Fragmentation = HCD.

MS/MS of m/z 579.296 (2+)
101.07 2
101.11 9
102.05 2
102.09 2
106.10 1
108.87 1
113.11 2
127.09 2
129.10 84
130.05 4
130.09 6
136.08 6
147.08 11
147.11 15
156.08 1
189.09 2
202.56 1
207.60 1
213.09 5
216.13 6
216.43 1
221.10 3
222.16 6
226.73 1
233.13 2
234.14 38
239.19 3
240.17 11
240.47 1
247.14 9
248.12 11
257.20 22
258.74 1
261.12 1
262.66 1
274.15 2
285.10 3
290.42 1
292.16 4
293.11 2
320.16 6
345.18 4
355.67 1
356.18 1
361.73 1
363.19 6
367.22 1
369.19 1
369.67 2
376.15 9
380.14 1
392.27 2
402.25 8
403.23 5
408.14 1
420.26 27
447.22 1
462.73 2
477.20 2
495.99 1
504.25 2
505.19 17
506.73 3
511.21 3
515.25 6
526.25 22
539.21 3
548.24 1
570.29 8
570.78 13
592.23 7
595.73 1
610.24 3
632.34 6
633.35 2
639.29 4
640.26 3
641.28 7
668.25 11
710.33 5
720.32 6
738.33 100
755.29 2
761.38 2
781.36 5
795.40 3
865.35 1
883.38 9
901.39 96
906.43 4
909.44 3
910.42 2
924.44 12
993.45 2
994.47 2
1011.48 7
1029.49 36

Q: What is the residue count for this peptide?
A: Residue count: 9.

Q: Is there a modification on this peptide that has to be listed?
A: No, none to report.

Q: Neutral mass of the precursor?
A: 1156.577 Da, obtained as 2 × (m/z − 1.00728).

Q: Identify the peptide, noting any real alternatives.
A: KKYPDYESK
Confidence in the match: 99%

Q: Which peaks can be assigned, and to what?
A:
738.33,y_6
901.39,y_7
129.10,y_1-H2O
234.14,y_2
1029.49,y_8
420.26,b_3
526.25,y_4
257.20,b_2
505.19,internal PDYE
147.11,y_1
570.78,parent-NH3++
924.44,b_7
240.17,b_2-NH3
376.15,internal YPD
883.38,y_7-H2O
101.11,a_1
402.25,b_3-H2O
570.29,parent-H2O++
1011.48,b_8
641.28,y_5
592.23,internal PDYES
632.34,b_5
136.08,Imm-Y
130.09,y_1-NH3
515.25,y_8++
363.19,y_3
720.32,y_6-H2O
216.13,y_2-H2O
213.09,internal PD
403.23,b_3-NH3
292.16,internal KY
345.18,y_3-H2O
906.43,b_7-H2O
506.73,y_8-NH3++
239.19,b_2-H2O
795.40,b_6
539.21,internal YPDY
102.05,Imm-E
293.11,internal YE
369.67,y_6++
462.73,b_7++
261.12,internal YP